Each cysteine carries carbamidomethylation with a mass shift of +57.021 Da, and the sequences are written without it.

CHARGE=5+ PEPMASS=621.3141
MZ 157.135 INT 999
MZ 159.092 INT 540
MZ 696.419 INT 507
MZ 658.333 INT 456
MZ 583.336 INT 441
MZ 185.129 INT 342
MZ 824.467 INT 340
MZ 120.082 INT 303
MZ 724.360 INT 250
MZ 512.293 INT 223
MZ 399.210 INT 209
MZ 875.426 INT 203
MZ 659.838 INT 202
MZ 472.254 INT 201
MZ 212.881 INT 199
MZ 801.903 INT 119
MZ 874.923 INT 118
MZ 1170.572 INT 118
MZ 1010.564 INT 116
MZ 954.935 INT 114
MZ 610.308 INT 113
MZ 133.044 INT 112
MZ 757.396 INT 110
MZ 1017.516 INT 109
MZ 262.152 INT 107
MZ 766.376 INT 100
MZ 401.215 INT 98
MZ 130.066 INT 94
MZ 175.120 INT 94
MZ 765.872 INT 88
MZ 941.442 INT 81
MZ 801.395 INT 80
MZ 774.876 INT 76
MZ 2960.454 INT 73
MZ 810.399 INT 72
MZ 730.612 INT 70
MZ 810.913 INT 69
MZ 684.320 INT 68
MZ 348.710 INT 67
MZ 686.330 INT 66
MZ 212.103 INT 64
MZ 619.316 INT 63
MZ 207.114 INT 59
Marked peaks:
  120.082 immonium F
  133.044 immonium C(cam)
  157.135 a2
  159.092 immonium W
  175.120 y1
  185.129 b2
  212.103 internal PN
  262.152 y2
  348.710 y6 2+
  399.210 y3
  512.293 y4
  583.336 y5
  658.333 b12-NH3 2+
  696.419 y6
  824.467 y7
  1010.564 y8
  1170.572 y9
Best match: AIPNHNVFRPADAVETAECWQLALHSR
ID confidence: 90%
Other contenders: none
Modifications: only the fixed ones
Molecular formula: C136H208N42O40S
Calculated mass: 3101.5254 Da
Error: +2.8 ppm
Share of listed intensity explained: 63%
Bonds covered: 10 of 26
Organism: Brucella abortus
Stretches of unproven order: A1-I2, P3-E18

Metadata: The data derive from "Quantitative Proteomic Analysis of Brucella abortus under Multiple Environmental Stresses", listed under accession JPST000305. Sample: Brucella abortus. Sample conditions: strain: 104-M; material: cells. For digestion, trypsin was used. The measurements were made on Q Exactive.